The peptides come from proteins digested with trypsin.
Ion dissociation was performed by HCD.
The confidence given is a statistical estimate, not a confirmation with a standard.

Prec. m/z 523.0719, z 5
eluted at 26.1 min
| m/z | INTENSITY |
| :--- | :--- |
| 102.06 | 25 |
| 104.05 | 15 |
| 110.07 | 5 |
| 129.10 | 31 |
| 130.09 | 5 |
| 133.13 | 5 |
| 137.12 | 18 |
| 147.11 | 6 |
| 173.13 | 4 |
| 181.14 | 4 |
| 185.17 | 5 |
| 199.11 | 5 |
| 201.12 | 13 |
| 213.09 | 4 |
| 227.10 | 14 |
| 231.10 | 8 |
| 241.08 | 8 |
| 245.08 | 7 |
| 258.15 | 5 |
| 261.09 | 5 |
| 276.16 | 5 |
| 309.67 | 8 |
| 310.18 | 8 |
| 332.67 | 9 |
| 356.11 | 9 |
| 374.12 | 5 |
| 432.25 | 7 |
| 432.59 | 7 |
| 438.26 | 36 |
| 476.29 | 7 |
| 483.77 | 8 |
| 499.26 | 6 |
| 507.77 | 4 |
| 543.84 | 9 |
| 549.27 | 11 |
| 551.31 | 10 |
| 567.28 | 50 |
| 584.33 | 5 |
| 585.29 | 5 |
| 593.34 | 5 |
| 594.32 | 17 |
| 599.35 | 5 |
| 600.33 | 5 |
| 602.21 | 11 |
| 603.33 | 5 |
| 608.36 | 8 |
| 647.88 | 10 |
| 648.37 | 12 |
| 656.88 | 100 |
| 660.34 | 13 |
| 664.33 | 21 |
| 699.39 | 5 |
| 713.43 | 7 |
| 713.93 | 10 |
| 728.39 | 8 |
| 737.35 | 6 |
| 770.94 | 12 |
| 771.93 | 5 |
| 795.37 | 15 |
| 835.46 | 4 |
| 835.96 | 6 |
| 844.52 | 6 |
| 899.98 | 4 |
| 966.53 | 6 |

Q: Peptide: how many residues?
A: Residues: 22.

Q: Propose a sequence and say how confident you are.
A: ETKPEPMEEDLPENKKQALKEK
Confidence: firm, 99%

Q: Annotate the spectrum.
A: 656.88 [y11++], 567.28 [b5-H2O], 438.26 [y11+++], 129.10 [y1-H2O], 102.06 [a1], 664.33 [b6-H2O], 795.37 [b7-H2O], 104.05 [imm(M)], 227.10 [internal PE], 770.94 [y13++], 648.37 [y11-NH3++], 602.21 [internal PMEED], 713.93 [y12++ 13C], 647.88 [y11-H2O++], 543.84 [y9++], 356.11 [internal EED-H2O], 332.67 [b6-H2O++], 231.10 [b2], 608.36 [y10++], 245.08 [internal ED], 713.43 [y12++], 835.96 [y14++ 13C], 147.11 [y1], 844.52 [y7], 199.11 [internal PE-CO], 258.15 [y2-H2O], 276.16 [y2], 600.33 [y15+++], 599.35 [y10-H2O++], 130.09 [y1-NH3], 261.09 [internal ME], 374.12 [internal EED], 585.29 [b5], 835.46 [y14++], 899.98 [y15++], 213.09 [b2-H2O]

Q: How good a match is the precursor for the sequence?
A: The theoretical value, m/z 523.0715, yields a relative error of +0.8 ppm.

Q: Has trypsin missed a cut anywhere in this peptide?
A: Cleavage was missed after K15, K16 and K20, for a total of 3.